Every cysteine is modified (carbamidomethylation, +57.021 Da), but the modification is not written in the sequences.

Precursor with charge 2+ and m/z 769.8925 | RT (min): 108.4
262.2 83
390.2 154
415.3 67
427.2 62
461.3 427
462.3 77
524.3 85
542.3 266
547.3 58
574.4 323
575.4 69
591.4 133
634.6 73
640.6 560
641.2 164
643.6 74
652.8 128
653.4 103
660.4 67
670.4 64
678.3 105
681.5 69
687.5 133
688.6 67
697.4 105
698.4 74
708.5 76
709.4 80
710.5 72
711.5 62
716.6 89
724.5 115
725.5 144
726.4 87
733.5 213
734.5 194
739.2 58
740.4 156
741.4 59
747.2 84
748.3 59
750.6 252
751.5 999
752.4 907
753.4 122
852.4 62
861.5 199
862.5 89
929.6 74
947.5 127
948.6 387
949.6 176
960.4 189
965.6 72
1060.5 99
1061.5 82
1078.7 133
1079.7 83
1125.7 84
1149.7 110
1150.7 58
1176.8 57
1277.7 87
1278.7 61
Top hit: SFQDLSSSILAQSR
Confidence: confident, 99%
PTMs: none | Formula: C65H107N19O24 | Mass error: -2.1 ppm | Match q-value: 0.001 | Protein match: Perilipin-3 (PLIN3, O60664) | Species: Homo sapiens | Neutral mass: 1537.770 Da | Peptide ends: one end was not made by the enzyme | Residues whose order the peaks leave open: S1-Q3, D4-L5, S13-R14
Peak annotations: y2 (262.2); y3 (390.2); y4 (461.3); y4 iso1 (462.3); y5 (574.4); y5 iso1 (575.4); b5 (591.4); b6-H2O (660.4); y6-NH3 (670.4); b6 (678.3); y6 (687.5); y6 iso1 (688.6); b8 (852.4); y8 (861.5); y8 iso1 (862.5); b9-H2O (947.5); y9 (948.6); y9 iso1 (949.6); b9 (965.6); b10-H2O (1060.5); b10 (1078.7); b10 iso1 (1079.7); b11 (1149.7); b11 iso1 (1150.7); y11 (1176.8); b12 (1277.7); b12 iso1 (1278.7)

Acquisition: Sample origin: Homo sapiens. The sample: material: carotid atherosclerotic plaque tissue; clinical group: carotid atherosclerosis; method: SDS-PAGE in-gel tryptic digest, label-free LC-MS/MS; fraction: gel band 11. For digestion, trypsin was used. Peptides were fragmented with CID. MS2 resolution: low (0.5 m/z tolerance).